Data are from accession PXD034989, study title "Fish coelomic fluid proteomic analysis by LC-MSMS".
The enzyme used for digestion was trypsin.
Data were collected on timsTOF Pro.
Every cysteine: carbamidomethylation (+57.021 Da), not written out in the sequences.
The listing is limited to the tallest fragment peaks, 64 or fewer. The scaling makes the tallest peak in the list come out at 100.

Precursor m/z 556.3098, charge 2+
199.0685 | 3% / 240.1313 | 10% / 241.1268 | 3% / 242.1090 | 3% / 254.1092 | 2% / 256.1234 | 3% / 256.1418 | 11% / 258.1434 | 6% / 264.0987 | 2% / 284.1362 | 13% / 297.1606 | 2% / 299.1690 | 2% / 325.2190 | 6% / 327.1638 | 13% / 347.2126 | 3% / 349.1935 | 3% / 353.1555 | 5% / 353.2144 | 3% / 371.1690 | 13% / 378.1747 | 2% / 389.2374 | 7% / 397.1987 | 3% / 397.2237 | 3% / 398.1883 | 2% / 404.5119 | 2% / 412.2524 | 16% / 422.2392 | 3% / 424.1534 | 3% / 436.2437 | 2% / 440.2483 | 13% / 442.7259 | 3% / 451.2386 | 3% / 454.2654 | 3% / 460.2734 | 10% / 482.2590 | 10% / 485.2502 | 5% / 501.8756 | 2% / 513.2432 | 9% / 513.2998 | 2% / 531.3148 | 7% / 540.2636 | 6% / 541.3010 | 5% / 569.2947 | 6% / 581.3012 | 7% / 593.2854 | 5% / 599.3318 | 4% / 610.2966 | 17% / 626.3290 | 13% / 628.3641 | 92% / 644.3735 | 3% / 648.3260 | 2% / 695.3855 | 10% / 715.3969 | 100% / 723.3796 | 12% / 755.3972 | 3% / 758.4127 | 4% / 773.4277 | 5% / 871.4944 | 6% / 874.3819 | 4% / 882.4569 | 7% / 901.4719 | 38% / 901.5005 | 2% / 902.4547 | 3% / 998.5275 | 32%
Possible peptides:
* IPWSPAAIEK, probability 0.99
Calculated mass: 1110.6073 Da | Precursor mass error: -2.1 ppm | Backbone bonds with an ion: 7 of 9 | Order not fixed by the main ion series: I8-K10
Fragment ions:
199.0685 | 3% <?> / 240.1313 | 10% <int(PAA)> / 241.1268 | 3% <?> / 242.1090 | 3% <?> / 254.1092 | 2% <?> / 256.1234 | 3% <?> / 256.1418 | 11% <int(PW-CO)> / 258.1434 | 6% <y2-H2O> / 264.0987 | 2% <?> / 284.1362 | 13% <int(PW)> / 297.1606 | 2% <?> / 299.1690 | 2% <?> / 325.2190 | 6% <?> / 327.1638 | 13% <int(SPAA)> / 347.2126 | 3% <?> / 349.1935 | 3% <y7-H2O++> / 353.1555 | 5% <?> / 353.2144 | 3% <int(PAAI)> / 371.1690 | 13% <int(PWS)> / 378.1747 | 2% <?> / 389.2374 | 7% <y3> / 397.1987 | 3% <?> / 397.2237 | 3% <b3> / 398.1883 | 2% <?> / 404.5119 | 2% <?> / 412.2524 | 16% <?> / 422.2392 | 3% <?> / 424.1534 | 3% <?> / 436.2437 | 2% <?> / 440.2483 | 13% <?> / 442.7259 | 3% <y8-NH3++> / 451.2386 | 3% <y8++> / 454.2654 | 3% <?> / 460.2734 | 10% <y4> / 482.2590 | 10% <int(PAAIE)> / 485.2502 | 5% <?> / 501.8756 | 2% <?> / 513.2432 | 9% <?> / 513.2998 | 2% <y5-H2O> / 531.3148 | 7% <y5> / 540.2636 | 6% <?> / 541.3010 | 5% <?> / 569.2947 | 6% <?> / 581.3012 | 7% <b5> / 593.2854 | 5% <?> / 599.3318 | 4% <?> / 610.2966 | 17% <int(PWSPAA)> / 626.3290 | 13% <?> / 628.3641 | 92% <y6> / 644.3735 | 3% <?> / 648.3260 | 2% <?> / 695.3855 | 10% <a7> / 715.3969 | 100% <y7> / 723.3796 | 12% <b7> / 755.3972 | 3% <?> / 758.4127 | 4% <?> / 773.4277 | 5% <?> / 871.4944 | 6% <?> / 874.3819 | 4% <?> / 882.4569 | 7% <?> / 901.4719 | 38% <y8> / 901.5005 | 2% <?> / 902.4547 | 3% <?> / 998.5275 | 32% <y9>